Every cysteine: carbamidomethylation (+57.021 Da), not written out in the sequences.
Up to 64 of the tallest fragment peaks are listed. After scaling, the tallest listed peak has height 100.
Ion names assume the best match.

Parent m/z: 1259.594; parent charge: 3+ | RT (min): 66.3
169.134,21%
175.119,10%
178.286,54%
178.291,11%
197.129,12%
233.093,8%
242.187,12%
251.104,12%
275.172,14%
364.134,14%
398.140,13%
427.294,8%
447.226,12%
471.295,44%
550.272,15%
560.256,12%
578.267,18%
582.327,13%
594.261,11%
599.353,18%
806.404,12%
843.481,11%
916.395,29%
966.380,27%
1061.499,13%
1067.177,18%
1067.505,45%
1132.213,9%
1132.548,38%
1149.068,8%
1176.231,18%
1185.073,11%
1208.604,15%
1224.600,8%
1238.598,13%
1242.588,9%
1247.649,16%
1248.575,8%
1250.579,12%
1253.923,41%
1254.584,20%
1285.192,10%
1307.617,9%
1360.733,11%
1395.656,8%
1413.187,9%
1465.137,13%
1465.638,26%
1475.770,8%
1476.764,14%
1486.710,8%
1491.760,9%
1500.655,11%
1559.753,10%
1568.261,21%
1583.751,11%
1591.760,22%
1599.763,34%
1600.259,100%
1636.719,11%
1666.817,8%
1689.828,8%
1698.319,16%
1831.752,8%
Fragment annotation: 275.17 is y3 +GAK, 471.30 is y5 +PV, 599.35 is y6 +Q, 843.48 is y8 +MI, 1247.65 is y11 +QEF, 1360.73 is y12 +I, 1475.77 is y13 +D, 1185.07 is y22++, 1242.59 is y23++ +N(deam), 1600.26 is y29++, 1698.32 is y31++ +PV, 1132.55 is y31+++, 1176.23 is y32+++ +M, 251.10 is b2 +YS, 578.27 is b5 +MPV, 582.33 is y6-NH3, 1568.26 is y29-CH4SO++, 233.09 is b2-H2O, 364.13 is b3-H2O, 560.26 is b5-H2O, 550.27 is a5, 1253.92 is precursor-NH3+++, 1476.76 is y13 13C
Peptide call: YSMPVPM(ox)MNIIN(deam)GGEHADNNVDIQEFMIQPVGAK
Probability correct: 0.80
Precursor neutral mass: 3775.760 Da

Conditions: Source organism: Escherichia coli. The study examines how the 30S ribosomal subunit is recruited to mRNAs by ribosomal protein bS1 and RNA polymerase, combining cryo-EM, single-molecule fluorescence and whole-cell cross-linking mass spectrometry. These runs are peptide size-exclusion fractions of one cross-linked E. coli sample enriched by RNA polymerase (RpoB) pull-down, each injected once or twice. Conditions of this sample: fraction: peptide SEC fraction 5. Digestion of the proteins employed trypsin. Note that the data were acquired on Orbitrap Fusion Lumos with HCD fragmentation.